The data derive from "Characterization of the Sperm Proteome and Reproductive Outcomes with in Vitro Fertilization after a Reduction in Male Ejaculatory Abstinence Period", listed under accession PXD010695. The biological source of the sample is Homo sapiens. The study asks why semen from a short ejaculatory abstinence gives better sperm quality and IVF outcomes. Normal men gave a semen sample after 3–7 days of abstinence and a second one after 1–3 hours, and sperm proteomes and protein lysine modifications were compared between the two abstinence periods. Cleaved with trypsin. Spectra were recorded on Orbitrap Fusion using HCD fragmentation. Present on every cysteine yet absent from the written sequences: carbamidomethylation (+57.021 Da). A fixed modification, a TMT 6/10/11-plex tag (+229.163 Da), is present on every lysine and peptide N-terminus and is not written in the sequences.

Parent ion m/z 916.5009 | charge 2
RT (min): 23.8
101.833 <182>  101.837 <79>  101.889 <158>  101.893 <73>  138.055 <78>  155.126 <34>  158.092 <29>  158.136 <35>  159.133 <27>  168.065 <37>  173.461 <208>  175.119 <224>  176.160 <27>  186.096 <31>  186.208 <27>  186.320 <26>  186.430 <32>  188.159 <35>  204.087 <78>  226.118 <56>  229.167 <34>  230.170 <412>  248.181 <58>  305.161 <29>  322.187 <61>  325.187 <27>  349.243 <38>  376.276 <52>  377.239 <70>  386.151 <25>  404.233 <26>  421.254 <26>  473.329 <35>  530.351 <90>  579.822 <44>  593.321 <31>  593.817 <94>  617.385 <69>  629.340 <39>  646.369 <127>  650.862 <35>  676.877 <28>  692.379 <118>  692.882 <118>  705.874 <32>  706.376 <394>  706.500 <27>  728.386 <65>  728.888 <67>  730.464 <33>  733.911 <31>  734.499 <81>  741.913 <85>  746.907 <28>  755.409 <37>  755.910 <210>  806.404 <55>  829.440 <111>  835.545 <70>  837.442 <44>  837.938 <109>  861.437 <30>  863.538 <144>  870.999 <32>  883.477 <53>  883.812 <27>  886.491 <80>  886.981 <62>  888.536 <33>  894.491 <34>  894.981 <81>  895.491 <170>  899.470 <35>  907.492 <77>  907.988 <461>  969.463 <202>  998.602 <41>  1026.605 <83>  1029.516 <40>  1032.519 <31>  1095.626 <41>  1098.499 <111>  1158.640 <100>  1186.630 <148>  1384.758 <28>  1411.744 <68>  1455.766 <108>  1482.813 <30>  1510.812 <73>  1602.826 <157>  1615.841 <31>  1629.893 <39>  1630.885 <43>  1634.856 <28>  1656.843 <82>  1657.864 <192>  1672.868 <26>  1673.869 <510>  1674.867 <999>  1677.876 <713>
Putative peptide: FKEYCPQVFR, high, 99%
Error: +0.9 ppm
Cleavages seen: 8 of 9
From protein: Phosphatidylinositol 5-phosphate 4-kinase type-2 gamma (PIP4K2C, Q8TBX8)
Position in protein: 100-109
Species: Homo sapiens
Measured neutral mass: 1830.987 Da
Residues the ladder does not order: P6-Q7
Peak annotations:
* 158.092 = y(1)-NH3
* 175.119 = y(1)
* 230.170 = tag ion
* 305.161 = y(2)-NH3
* 322.187 = y(2)
* 325.187 = PQV internal
* 349.243 = a(1)
* 377.239 = b(1)
* 386.151 = CPQ internal
* 404.233 = y(3)-NH3
* 421.254 = y(3)
* 593.817 = b(5)^2+
* 629.340 = y(5)-NH3
* 646.369 = y(5)
* 706.376 = b(7)^2+
* 706.500 = a(2)
* 728.386 = y(9)^2+
* 728.888 = y(9)^2+ 13C
* 734.499 = b(2)
* 746.907 = b(8)-H2O^2+
* 755.910 = b(8)^2+
* 806.404 = y(6)
* 829.440 = b(9)^2+
* 835.545 = a(3)
* 863.538 = b(3)
* 907.492 = precursor-H2O^2+
* 907.988 = precursor-NH3^2+
* 969.463 = y(7)
* 998.602 = a(4)
* 1026.605 = b(4)
* 1098.499 = y(8)
* 1158.640 = a(5)
* 1186.630 = b(5)
* 1411.744 = b(7)
* 1455.766 = y(9)
* 1482.813 = a(8)
* 1510.812 = b(8)
* 1629.893 = a(9)
* 1630.885 = a(9) 13C
* 1657.864 = b(9)